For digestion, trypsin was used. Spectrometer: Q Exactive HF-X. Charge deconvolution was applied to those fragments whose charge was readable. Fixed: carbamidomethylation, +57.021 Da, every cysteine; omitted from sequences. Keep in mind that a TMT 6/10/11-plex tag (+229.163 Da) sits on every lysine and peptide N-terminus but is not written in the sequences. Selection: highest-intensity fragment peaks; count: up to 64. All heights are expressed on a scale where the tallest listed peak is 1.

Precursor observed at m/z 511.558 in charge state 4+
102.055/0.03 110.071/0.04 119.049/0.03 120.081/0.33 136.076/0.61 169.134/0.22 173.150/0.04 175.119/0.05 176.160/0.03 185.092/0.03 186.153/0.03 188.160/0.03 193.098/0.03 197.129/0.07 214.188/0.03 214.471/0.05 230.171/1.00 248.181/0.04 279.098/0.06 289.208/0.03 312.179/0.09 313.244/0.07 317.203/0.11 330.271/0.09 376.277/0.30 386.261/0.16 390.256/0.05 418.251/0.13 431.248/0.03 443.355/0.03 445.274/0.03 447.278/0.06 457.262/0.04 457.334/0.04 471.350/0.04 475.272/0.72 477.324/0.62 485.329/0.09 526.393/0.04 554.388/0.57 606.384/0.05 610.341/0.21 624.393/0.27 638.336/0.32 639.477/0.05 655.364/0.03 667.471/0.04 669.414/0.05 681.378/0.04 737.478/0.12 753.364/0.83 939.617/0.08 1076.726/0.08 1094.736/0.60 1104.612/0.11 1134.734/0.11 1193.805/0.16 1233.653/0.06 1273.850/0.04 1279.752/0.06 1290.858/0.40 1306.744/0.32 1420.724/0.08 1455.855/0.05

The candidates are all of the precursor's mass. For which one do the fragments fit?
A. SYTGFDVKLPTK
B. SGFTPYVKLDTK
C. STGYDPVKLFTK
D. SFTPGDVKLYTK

(C)

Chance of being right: 0.99
Peak assignments:
  230.17 intact tag
  753.36 b5
  475.27 b3
  477.32 y2
  136.08 immonium Y
  1094.74 y5
  554.39 PVK internal
  1290.86 y7
  120.08 immonium F
  638.34 b4
  1306.74 b8
  376.28 y1
  624.39 y3
  169.13 PV-CO internal
  610.34 a4
  1193.81 y6
  418.25 b2
  737.48 y4
  317.20 b1
  1076.73 y5-H2O
  197.13 PV internal
  279.10 YD internal
  447.28 a3
  606.38 y3-H2O
  669.41 DPVK internal
  390.26 a2
  457.33 VK internal
  471.35 KL internal
  667.47 PVKL internal
  457.26 b3-H2O
  289.21 a1
  443.36 KL-CO internal